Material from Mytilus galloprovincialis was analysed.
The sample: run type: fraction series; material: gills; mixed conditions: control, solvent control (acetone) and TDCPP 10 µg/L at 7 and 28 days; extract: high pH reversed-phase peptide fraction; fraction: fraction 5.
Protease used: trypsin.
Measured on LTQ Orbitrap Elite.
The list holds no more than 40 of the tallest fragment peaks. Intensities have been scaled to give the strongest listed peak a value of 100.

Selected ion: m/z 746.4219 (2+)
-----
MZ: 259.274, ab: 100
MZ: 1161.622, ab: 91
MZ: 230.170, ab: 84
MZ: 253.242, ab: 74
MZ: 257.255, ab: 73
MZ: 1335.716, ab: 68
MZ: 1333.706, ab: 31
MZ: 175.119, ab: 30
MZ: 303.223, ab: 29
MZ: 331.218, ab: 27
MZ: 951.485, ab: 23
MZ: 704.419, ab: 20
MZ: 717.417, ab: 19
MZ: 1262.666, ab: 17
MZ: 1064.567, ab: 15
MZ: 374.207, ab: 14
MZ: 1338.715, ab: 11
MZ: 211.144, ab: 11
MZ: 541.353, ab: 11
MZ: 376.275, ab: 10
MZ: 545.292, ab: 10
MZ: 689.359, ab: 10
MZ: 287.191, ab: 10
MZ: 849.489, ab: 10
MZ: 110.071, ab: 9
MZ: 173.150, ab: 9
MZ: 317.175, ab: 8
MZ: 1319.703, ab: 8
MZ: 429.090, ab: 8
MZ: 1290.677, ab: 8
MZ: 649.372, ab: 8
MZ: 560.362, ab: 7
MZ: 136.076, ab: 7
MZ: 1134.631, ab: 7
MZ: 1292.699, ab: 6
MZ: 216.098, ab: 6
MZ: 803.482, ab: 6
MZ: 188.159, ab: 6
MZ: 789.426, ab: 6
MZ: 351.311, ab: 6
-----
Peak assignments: 175.119 y1 +R | 689.359 y6 | 951.485 y8 +YV | 1064.567 y9 +L | 1161.622 y10 +P | 331.218 b1 +(tmt)-T | 541.353 b3 +PL | 704.419 b4 +Y | 803.482 b5 +V | 303.223 a1 | 374.207 int(PLY) | 136.076 imm. Y | 230.170 whole tag
ID: (tmt)-TPLYVASQLDR - secure, 99%
Calculated mass: 1490.8296 Da; Precursor error: -0.2 ppm; Bonds covered: 6 of 10; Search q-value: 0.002; From protein: Ion transport domain-containing protein (MGAL_10B054079, A0A8B6EP15); Taxon: Mytilus galloprovincialis; Measured neutral mass: 1490.829 Da; Order not fixed by the main ion series: A6-D10